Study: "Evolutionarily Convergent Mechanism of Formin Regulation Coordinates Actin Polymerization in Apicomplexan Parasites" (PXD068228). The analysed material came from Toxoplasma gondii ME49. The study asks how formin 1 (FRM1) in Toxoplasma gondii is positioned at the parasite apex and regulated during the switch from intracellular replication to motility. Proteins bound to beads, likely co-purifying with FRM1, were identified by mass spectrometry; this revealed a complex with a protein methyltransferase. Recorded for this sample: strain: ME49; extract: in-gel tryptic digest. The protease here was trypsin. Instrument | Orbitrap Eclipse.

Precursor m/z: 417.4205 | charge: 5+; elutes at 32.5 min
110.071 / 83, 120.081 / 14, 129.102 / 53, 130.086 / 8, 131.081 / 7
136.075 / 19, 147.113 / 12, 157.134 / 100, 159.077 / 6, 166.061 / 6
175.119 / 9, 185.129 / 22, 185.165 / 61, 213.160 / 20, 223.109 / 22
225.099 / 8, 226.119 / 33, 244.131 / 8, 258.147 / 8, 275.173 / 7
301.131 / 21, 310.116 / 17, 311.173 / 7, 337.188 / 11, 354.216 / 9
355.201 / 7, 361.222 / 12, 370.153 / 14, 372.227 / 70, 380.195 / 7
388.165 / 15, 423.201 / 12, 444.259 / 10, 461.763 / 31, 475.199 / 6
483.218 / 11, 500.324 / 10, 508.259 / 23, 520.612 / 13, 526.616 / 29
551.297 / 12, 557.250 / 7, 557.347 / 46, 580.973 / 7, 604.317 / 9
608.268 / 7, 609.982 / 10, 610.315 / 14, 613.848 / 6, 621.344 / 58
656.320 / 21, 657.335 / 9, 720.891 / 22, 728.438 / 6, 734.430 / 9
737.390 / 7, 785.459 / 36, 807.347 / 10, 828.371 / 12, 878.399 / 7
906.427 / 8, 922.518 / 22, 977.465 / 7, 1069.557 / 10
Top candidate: ALASYHSQGFVHGDLKPQK 99%
PTMs: none | Elemental formula: C94H143N27O27 | Calculated monoisotopic mass: 2082.0647 Da | Precursor mass error: +0.7 ppm | Explained intensity: 61% | Bonds covered: 12 of 18 | Protein: non-specific serine/threonine protein kinase (ROP24, S8F7P3) | Position in protein: 348-366 | Organism: Toxoplasma gondii | Observed mass: 2082.066 Da | Residues the ladder does not order: A1-L2, S7-V11, D14-L15
Annotated peaks: 157.134 is a2; 110.071 is immonium H; 372.227 is y3; 129.102 is y1-H2O; 785.459 is y7; 226.119 is int(PQ); 461.763 is y8++; 526.616 is y14+++; 922.518 is y8; 185.129 is b2; 720.891 is y13++; 301.131 is int(YH); 136.075 is immonium Y; 310.116 is int(HGD); 388.165 is int(SYH); 610.315 is y16+++ isotope; 120.081 is immonium F; 370.153 is int(SYH-H2O); 147.113 is y1; 423.201 is int(HGDL); 609.982 is y16+++; 500.324 is y4; 354.216 is y3-H2O; 258.147 is y2-NH3; 225.099 is int(HS); 130.086 is y1-NH3; 580.973 is y15+++; 355.201 is y3-NH3; 131.081 is int(AS-CO); 275.173 is y2; 159.077 is int(AS); 728.438 is y6; 475.199 is int(SYHS)